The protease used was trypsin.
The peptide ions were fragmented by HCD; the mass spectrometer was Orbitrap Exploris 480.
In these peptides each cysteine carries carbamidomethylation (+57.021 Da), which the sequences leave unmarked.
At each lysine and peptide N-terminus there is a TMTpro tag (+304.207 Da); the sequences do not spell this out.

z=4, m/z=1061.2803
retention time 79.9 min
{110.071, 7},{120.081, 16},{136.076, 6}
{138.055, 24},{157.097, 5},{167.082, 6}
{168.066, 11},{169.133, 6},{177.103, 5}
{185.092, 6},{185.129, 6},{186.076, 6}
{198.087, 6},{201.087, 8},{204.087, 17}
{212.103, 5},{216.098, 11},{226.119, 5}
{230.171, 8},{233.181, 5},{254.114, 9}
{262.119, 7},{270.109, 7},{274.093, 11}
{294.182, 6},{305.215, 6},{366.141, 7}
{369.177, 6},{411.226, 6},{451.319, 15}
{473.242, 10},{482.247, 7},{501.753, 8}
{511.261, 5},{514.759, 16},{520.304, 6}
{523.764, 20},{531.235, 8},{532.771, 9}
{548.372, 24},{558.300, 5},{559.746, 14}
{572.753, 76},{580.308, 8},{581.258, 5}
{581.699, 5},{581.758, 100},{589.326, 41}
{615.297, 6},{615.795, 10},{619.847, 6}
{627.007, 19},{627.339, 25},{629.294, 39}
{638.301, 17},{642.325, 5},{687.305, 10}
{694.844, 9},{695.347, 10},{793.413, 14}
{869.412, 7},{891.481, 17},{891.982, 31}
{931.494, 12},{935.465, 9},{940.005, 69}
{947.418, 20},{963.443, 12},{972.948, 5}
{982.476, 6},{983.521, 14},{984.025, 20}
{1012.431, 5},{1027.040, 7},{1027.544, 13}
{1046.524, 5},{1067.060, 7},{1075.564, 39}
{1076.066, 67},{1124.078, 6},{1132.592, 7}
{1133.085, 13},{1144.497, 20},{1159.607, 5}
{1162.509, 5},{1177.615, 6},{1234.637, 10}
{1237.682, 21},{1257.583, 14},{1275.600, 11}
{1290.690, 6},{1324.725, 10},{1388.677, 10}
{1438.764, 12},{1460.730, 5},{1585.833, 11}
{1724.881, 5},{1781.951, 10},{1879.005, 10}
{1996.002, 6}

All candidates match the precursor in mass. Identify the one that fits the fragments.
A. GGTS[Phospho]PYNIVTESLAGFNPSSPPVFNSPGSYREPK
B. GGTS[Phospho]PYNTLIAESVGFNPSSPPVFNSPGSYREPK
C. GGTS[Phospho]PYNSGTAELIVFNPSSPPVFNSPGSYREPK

Option B, GGTS[Phospho]PYNTLIAESVGFNPSSPPVFNSPGSYREPK. b and y ions that find a matching peak: 20 for A, 24 for B and 19 for C.

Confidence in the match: 98%
Peak assignments:
mz,ion
451.319,y1+ +K
548.372,y2+ +P
1237.682,y8+
1324.725,y9+ +S
1438.764,y10+ +N
1585.833,y11+ +F
793.413,y11++
1781.951,y13+ +PV
891.481,y13++
1879.005,y14+ +P
940.005,y14++
627.007,y14+++
983.521,y15++ +S
1027.040,y16++ +S
1075.564,y17++ +P
1132.592,y18++ +N
1234.637,y20++ +GF
1027.544,y26+++
520.304,b3+ +GGT
687.305,b4+ +S[Phospho]
947.418,b6+ +PY
1162.509,b8+ +NT
1275.600,b9+ +L
1388.677,b10+ +I
931.494,y14-NH3++
1067.060,y17-NH3++
1124.078,y18-NH3++
589.326,b4-H3PO4+
1144.497,b8-H2O+
1177.615,b9-H3PO4+
1257.583,b9-H2O+
1290.690,b10-H3PO4+
294.182,PPV internal
369.177,PSSP internal
642.325,PPVFNS internal
120.081,F immonium
136.076,Y immonium
305.215,intact tag
627.339,y14+++ isotope
891.982,y13++ isotope
984.025,y15++ isotope
1076.066,y17++ isotope
1133.085,y18++ isotope